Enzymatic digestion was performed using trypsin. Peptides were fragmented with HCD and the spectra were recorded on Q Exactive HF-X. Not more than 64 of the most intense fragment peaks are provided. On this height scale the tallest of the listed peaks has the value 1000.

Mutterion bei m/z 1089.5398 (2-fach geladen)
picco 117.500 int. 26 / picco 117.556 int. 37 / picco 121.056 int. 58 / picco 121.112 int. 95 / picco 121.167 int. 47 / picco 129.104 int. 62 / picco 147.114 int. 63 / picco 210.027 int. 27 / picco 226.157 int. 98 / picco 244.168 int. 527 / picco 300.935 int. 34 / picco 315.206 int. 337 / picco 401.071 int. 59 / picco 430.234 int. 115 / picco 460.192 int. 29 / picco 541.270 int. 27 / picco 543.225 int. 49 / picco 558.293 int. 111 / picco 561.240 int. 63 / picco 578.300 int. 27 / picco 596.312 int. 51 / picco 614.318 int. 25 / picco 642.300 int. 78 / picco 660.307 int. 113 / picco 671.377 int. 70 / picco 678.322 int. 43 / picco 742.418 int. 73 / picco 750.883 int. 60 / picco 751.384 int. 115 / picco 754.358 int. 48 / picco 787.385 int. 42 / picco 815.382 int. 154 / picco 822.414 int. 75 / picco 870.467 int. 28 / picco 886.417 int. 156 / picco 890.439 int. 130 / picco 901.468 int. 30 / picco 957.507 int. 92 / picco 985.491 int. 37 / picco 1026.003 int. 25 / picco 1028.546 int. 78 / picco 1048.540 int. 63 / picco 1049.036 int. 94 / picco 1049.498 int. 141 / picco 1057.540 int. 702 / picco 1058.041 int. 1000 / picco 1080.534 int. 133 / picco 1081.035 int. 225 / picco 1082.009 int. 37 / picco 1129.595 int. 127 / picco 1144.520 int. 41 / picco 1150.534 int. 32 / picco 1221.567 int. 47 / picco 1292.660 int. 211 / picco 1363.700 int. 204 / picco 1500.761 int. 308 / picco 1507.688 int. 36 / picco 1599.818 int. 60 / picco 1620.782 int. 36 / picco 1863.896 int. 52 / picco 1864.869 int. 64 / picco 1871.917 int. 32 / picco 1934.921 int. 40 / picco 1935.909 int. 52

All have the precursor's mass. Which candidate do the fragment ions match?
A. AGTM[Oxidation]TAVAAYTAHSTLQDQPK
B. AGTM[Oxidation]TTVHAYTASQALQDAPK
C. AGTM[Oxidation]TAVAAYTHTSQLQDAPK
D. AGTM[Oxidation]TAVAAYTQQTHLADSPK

Answer: B
b and y ions that find a matching peak: 4 for A, 26 for B, 11 for C and 4 for D.

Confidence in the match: high, 99%
Matched peaks: 129.10 [y1-H2O], 147.11 [y1], 226.16 [y2-H2O], 244.17 [y2], 315.21 [y3], 430.23 [y4], 460.19 [b5-H2O], 541.27 [y5-NH3], 558.29 [y5], 561.24 [b6-H2O], 614.32 [b7-CH4SO], 660.31 [b7-H2O], 671.38 [y6], 678.32 [b7], 742.42 [y7], 750.88 [y14^2], 751.38 [b8-CH4SO], 754.36 [b15^2], 787.39 [a8], 815.38 [b8], 822.41 [b9-CH4SO], 870.47 [y8], 886.42 [b9], 901.47 [y17^2], 957.51 [y9], 1028.55 [y10], 1057.54 [precursor-CH4SO^2], 1058.04 [precursor-CH4SO^2 isotope], 1080.53 [precursor-H2O^2], 1081.04 [precursor-NH3^2], 1129.60 [y11], 1150.53 [b11], 1221.57 [b12], 1292.66 [y12], 1363.70 [y13], 1500.76 [y14], 1507.69 [b15], 1599.82 [y15], 1620.78 [b16], 1934.92 [b19], 1935.91 [b19 isotope]